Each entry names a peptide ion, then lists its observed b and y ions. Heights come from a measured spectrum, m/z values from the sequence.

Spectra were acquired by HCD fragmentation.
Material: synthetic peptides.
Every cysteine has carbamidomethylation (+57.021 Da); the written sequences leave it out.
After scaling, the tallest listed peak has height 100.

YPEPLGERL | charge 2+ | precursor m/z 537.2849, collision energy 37
132.102 1 y1
261.123 13 b2
288.203 5 y2
294.179 1 y5^2
342.706 16 y6^2
390.166 4 b3
417.246 1 y3
455.753 2 y8^2
474.267 22 y4
587.351 15 y5
684.404 100 y6
813.446 21 y7
910.499 13 y8

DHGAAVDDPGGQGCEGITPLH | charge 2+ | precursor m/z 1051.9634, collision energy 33
156.077 100 y1
253.093 63 b2
269.161 13 y2
310.115 42 b3
366.214 66 y3
381.152 44 b4
452.189 51 b5
467.261 28 y4
551.257 36 b6
637.367 11 y6
666.284 22 b7
781.311 46 b8
1120.465 8 b12
1225.563 5 y12
1322.616 44 y13

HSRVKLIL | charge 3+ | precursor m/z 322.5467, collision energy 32
132.102 97 y1
191.103 16 b3^2
225.098 17 b2
240.638 3 b4^2
245.186 5 y2
304.685 94 b5^2
361.227 52 b6^2
381.199 23 b3
417.769 8 b7^2
480.268 15 b4
608.363 100 b5
721.447 28 b6

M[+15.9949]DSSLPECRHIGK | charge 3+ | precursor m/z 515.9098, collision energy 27
147.113 3 y1
204.134 10 y2
263.070 31 b2
317.218 5 y3
350.102 7 b3
385.708 19 y6^2
437.134 1 b4
450.229 2 y7^2
454.277 1 y4
498.756 100 y8^2
546.726 1 b9^2
550.218 2 b5
555.298 21 y9^2
598.814 46 y10^2
610.378 1 y5
615.255 5 b10^2
642.330 94 y11^2
671.798 2 b11^2
699.843 51 y12^2
770.409 2 y6
776.313 1 b7
899.452 1 y7
996.504 6 y8